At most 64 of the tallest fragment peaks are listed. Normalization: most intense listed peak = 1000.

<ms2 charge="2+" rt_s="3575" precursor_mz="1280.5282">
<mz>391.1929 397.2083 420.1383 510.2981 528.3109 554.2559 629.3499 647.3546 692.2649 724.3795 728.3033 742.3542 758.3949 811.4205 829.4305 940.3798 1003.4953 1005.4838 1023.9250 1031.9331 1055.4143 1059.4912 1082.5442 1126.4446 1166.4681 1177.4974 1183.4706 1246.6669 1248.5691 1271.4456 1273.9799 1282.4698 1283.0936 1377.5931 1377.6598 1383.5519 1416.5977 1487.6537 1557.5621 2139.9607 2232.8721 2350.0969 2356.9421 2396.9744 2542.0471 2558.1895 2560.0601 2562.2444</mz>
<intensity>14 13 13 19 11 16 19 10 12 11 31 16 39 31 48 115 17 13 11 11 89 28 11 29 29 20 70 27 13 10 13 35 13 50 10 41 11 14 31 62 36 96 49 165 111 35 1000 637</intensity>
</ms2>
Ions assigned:
391.1929: y3
554.2559: y4
728.3033: y5
940.3798: y7
1055.4143: y8
1126.4446: y9
1183.4706: y10
1383.5519: y12
692.2649: y12++
2232.8721: y19
1166.4681: y20++
528.3109: b5
629.3499: b6
758.3949: b7
829.4305: b8
1003.4953: b9
1248.5691: b11
1377.5931: b12
397.2083: b4-H2O
510.2981: b5-H2O
811.4205: b8-H2O
1416.5977: b13-H2O
1487.6537: b14-H2O
2560.0601: precursor
420.1383: int. AC(pam)C(pam)
Match: EVVSLTEAC(pam)C(pam)AEGADPDC(pam)YDTR 0.99
Modified residues: propionamide on C9, propionamide on C10 and propionamide on C18; Molecular formula: C103H162N28O42S3; Calculated monoisotopic mass: 2559.0564 Da; Matched intensity: 55%; Organism: Homo sapiens

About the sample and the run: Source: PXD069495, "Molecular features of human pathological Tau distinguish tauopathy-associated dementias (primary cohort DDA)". Derived from Homo sapiens. Conditions of this sample: material: cerebral cortex; clinical group: Alzheimer disease; extract: sarkosyl-insoluble fraction. The proteins had been digested by trypsin. Data were collected on timsTOF Pro.